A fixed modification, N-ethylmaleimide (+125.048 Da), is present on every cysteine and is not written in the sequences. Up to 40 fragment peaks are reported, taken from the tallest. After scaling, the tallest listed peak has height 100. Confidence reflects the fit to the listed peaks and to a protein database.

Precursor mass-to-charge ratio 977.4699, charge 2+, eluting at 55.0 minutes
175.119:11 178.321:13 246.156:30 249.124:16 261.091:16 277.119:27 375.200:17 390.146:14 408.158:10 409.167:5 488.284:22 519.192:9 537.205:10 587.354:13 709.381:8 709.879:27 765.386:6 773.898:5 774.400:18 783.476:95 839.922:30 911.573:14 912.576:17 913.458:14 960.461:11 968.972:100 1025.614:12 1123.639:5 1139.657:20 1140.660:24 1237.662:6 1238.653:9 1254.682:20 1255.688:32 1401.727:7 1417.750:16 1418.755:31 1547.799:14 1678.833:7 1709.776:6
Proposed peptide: EFMEYDNNKPVVLEAR 99%
Modified residues: none
Formula: C86H132N22O28S
Mass error: -2.5 ppm
Explained intensity: 68%
Backbone bonds with an ion: 13 of 15
Observed mass: 1952.925 Da
Order not fixed by the main ion series: E1-F2, P10-V11
Interpreted peaks:
y1 175.119
y2 246.156
y3 375.200
y4 488.284
y5 587.354
y7 783.476
y8 911.573
y9 1025.614
y10 1139.657
y11 1254.682
y12 1417.750
y12^2 709.381
y13^2 773.898
b2 277.119
b3 408.158
b4 537.205
y11-NH3 1237.662
y13-NH3^2 765.386
b3-H2O 390.146
b4-H2O 519.192
a2 249.124
p-NH3^2 968.972
int. ME 261.091
y10 M+1 1140.660

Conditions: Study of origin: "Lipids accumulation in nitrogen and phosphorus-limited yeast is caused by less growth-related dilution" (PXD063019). Organisms in this study: Yarrowia lipolytica and Rhodotorula toruloides. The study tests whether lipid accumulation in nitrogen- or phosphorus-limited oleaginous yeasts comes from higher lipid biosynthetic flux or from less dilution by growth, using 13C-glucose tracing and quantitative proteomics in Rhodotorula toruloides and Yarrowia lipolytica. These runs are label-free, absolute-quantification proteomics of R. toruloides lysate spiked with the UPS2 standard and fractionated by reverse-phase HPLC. Conditions of this sample: strain: IFO0880; material: cells; method: label-free data-dependent acquisition, Orbitrap Fusion Lumos. The digest was prepared with trypsin. Note that fragmentation was by HCD.